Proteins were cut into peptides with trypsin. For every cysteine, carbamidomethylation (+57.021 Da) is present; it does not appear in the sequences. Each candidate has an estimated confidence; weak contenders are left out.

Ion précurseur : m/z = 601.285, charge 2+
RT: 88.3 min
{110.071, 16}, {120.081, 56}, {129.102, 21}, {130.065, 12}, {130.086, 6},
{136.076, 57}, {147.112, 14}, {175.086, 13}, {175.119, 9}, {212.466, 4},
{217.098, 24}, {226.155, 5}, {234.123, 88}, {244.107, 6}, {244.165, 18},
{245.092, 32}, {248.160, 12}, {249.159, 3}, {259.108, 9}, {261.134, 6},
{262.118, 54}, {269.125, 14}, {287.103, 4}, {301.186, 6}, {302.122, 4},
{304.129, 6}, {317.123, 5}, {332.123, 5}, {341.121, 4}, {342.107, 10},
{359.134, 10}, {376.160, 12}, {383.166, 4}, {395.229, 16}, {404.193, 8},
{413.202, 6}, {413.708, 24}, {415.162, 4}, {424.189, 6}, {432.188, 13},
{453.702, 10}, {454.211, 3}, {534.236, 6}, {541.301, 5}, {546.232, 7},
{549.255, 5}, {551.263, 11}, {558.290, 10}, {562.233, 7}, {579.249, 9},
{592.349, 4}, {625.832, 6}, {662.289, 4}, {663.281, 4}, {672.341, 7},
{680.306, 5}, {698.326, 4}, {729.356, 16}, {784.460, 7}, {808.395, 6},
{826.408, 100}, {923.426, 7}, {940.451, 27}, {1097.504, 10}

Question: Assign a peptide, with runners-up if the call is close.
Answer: NFNPGNYFTK (secure)

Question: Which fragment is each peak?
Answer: 826.408 y7 | 234.123 a2 | 136.076 immonium Y | 120.081 immonium F | 262.118 b2 | 245.092 b2-NH3 | 940.451 y8 | 413.708 y7++ | 129.102 y1-H2O | 395.229 y3 | 729.356 y6 | 147.112 y1 | 269.125 internal-NPG | 432.188 internal-PGNY | 376.160 b3 | 248.160 y2 | 558.290 y4 | 359.134 b3-NH3 | 923.426 y8-NH3 | 808.395 y7-H2O | 130.086 y1-NH3 | 244.107 b2-H2O | 680.306 internal-PGNYFT | 383.166 internal-NPGN

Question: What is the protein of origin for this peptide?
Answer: Semenoclotin (Q62216), residues 354 to 363; the same sequence is also encoded elsewhere (other genes: 1).

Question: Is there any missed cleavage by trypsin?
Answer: No, none.

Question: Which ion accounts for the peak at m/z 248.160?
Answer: The peak at m/z 248.160 comes from y2, that is, the last 2 residues (TK), charge 1+.